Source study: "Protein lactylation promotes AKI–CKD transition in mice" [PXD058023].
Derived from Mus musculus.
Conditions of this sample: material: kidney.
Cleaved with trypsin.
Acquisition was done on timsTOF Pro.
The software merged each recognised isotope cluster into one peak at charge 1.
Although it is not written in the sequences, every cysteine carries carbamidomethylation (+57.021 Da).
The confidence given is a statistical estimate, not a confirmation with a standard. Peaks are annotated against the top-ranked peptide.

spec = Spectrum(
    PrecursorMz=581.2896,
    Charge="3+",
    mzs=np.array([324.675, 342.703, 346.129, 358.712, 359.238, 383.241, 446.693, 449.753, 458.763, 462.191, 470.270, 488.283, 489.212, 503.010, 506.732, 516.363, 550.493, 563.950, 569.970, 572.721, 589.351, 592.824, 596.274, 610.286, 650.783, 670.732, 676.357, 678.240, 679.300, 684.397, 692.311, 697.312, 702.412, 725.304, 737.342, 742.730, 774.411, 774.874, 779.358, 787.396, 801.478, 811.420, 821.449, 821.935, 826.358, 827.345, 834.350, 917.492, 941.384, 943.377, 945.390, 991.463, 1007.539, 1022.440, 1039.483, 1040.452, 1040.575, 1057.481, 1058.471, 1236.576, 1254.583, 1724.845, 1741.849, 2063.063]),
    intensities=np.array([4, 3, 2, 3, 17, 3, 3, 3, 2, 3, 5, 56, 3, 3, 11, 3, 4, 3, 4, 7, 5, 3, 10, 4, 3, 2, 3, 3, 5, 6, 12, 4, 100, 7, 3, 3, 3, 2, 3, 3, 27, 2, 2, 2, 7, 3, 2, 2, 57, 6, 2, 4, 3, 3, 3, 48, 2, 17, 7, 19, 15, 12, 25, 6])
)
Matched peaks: y5 702.412; b8 941.384; y4 488.283; b9 1040.452; y6 801.478; precursor 1741.849; b10-H2O 1236.576; y3 359.238; b10 1254.583; b11++ 692.311; b5 596.274; b7 826.358; y5-H2O 684.397; y4-H2O 470.270; b6-H2O 679.300; b6 697.312; b8-H2O++ 462.191; y7-H2O++ 449.753; y5-H2O++ 342.703; b9-H2O 1022.440; y7++ 458.763
Candidate sequences:
  DTLHETEDVK(hib)EAIR - fairly confident, 90%
PTMs: hydroxyisobutyrylation on K10
Formula: C73H120N20O29
Precursor error: -3.5 ppm
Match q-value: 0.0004
Observed mass: 1740.847 Da
Order taken from the database: D1-E5, A12-R14